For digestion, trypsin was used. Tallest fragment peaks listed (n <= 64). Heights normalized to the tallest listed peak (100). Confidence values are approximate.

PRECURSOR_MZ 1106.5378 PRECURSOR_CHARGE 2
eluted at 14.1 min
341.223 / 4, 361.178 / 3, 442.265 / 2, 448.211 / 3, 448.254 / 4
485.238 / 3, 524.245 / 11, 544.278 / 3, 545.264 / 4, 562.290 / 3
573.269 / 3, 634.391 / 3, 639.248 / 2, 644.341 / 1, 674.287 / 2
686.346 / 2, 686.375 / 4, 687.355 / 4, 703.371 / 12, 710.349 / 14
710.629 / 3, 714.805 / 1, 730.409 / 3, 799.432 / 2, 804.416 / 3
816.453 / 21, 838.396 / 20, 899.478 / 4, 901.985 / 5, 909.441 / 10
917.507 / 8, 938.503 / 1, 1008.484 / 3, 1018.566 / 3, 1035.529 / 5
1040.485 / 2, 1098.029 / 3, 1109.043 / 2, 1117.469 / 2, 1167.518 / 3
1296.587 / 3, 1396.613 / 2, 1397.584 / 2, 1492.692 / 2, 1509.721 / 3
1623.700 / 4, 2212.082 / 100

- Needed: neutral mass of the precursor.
  2211.061 Da, found by subtracting 1.00728 from the m/z and multiplying the difference by 2.

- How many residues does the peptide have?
  It contains 20 residues.

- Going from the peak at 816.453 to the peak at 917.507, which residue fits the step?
  The spacing of 101.054 matches threonine (T), whose residue mass is 101.048.

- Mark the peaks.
  precursor at 2212.082; b8 at 816.453; y7 at 838.396; y6 at 710.349; b7 at 703.371; y4 at 524.245; y8 at 909.441; b9 at 917.507; y18++ at 1035.529; b9-H2O at 899.478; b6-NH3 at 573.269; precursor-NH3++ at 1098.029; y3 at 361.178; y13 at 1509.721; y10 at 1167.518; int. NILT at 442.265; b7-NH3 at 686.346; b8-NH3 at 799.432; y12 at 1396.613; y13-NH3 at 1492.692

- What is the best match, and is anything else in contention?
  AALGYNILTQEEAQSVYDAR
ID confidence: high

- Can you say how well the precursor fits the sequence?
  m/z calculated: 1106.5477. Resulting error: -8.9 ppm.

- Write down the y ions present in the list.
  y3, y4, y6, y7, y8, y10, y12, y13 and y18.

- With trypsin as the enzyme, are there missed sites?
  The peptide contains none.

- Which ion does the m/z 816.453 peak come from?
  m/z 816.453 is identified as b8, representing the first 8 residues (AALGYNIL), charge 1+.